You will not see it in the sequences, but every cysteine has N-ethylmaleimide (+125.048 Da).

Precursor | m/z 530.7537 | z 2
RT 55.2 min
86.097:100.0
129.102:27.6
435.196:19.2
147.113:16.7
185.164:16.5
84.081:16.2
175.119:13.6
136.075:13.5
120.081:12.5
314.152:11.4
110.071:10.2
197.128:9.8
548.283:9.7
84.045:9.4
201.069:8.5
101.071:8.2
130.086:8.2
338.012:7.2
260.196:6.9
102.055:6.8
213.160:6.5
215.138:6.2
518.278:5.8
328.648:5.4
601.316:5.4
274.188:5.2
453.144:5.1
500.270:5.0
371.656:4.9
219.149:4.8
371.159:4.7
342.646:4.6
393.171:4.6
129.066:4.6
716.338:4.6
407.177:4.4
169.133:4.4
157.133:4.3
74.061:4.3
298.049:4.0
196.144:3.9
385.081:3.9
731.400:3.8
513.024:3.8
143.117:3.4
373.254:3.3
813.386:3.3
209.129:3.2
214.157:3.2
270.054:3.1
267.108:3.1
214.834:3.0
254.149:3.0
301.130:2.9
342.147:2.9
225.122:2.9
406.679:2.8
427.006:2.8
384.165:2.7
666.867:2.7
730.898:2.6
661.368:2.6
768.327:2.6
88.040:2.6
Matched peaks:
- immonium L/I, 86.097
- y1-H2O, 129.102
- y1, 147.113
- immonium K-NH3, 84.081
- immonium E-H2O, 84.045
- a1, 201.069
- y1-NH3, 130.086
- y2, 260.196
- immonium E, 102.055
- y4, 518.278
- y4-H2O, 500.270
Top hit: CNSLEEIK
Estimated probability: 90%
Elemental formula: C44H73N11O17S
Theoretical neutral mass: 1059.4907 Da
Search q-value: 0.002
Observed mass: 1059.493 Da
Residues whose order the peaks leave open: C1-L4

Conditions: Taxonomy: Rattus norvegicus. Study of how hyperglycemia affects heart sensitivity to ischemia-reperfusion. Isolated rat hearts were perfused ex vivo with normoglycemic or hyperglycemic Krebs-Henseleit buffer and submitted to ischemia-reperfusion, and cardiac mitochondria were analysed by label-free shotgun proteomics. Experimental condition: material: cardiac mitochondria; treatment: ex vivo ischemia-reperfusion; medium: hyperglycemic Krebs-Henseleit buffer. Enzyme: trypsin. The spectra were recorded on Q Exactive HF.